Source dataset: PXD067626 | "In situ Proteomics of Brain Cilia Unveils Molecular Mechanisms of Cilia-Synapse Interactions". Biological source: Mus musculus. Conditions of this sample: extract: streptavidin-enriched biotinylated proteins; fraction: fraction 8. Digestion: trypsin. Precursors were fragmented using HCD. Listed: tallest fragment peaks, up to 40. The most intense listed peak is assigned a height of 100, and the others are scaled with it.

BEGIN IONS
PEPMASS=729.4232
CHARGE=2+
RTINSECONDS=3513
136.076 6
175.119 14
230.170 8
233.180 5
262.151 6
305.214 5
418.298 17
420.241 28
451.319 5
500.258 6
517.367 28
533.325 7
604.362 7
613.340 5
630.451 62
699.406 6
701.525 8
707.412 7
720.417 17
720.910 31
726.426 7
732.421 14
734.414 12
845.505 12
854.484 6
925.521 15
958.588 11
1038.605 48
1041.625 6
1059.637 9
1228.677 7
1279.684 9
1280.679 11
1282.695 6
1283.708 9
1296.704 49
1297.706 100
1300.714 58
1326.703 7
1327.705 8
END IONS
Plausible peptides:
1) (+304.21)-DIAQLLTHSR: 0.99
Matched intensity: 37% | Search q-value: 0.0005 | Protein: Protein SCAI (Scai, Q8C8N2) | Order not fixed by the main ion series: none
Assignments: y1 (175.119), y2 (262.151), tag ion (305.214), b1 (420.241), y4 (500.258), b2 (533.325), b3 (604.362), y5 (613.340), parent-H2O^2 (720.417), parent-NH3^2 (720.910), y6 (726.426), b4 (732.421), b5 (845.505), y7 (854.484), y8 (925.521), b6 (958.588), y9 (1038.605), b7-H2O (1041.625), b7 (1059.637)